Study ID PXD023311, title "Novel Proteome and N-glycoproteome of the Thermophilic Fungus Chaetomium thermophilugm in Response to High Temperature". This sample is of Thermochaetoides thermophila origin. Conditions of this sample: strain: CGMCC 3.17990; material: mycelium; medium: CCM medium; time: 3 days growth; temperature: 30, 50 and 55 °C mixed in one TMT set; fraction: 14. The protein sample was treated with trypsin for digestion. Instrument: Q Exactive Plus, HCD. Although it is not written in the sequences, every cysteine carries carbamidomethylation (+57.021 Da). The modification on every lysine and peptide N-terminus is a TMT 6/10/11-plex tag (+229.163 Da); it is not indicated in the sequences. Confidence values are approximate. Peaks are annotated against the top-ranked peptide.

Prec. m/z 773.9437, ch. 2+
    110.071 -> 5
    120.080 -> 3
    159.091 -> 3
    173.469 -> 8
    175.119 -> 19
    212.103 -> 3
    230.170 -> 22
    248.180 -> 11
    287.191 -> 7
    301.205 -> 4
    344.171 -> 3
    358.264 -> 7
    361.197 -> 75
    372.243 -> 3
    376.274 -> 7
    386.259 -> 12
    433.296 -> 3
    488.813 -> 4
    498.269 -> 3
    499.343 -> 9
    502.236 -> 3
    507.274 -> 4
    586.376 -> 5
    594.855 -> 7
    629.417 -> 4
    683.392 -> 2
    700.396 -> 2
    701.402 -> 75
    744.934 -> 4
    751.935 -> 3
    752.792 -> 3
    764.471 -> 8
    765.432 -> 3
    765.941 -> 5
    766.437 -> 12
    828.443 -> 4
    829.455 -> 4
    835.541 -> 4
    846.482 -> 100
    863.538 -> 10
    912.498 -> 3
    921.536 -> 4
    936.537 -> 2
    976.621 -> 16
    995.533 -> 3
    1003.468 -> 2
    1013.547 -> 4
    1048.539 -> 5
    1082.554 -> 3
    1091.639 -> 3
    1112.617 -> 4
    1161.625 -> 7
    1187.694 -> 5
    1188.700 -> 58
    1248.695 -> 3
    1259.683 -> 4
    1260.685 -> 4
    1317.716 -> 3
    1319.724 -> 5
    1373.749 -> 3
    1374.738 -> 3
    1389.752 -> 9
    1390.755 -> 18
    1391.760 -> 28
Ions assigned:
* 175.119 = y1 +R
* 846.482 = y7
* 1048.539 = y9 +SD
* 1161.625 = y10 +I
* 1260.685 = y11 +V
* 287.191 = b1 +G
* 386.259 = b2 +V
* 499.343 = b3 +I
* 586.376 = b4 +S
* 701.402 = b5 +D
* 912.498 = b7 +PN
* 1013.547 = b8 +T
* 1112.617 = b9 +V
* 1259.683 = b10 +F
* 829.455 = y7-NH3
* 683.392 = b5-H2O
* 995.533 = b8-H2O
* 358.264 = a2
* 765.432 = prec-NH3(2+)
* 212.103 = int PN
* 120.080 = immonium F
* 230.170 = cleaved tag
* 765.941 = prec-NH3(2+)+i
Putative IDs:
1. GVISDPNTVFIR: 99%
Chemical formula: C67[13C]4H116N17[15N]O20
Calculated monoisotopic mass: 1545.8718 Da
Explained intensity: 46%
Backbone bonds with an ion: 10 of 11
From protein: Ubiquitin interaction domain-containing protein (CTHT_0028720, G0S7T2)
Position in protein: 618-629
Protein's organism: Chaetomium thermophilum
Observed mass: 1545.873 Da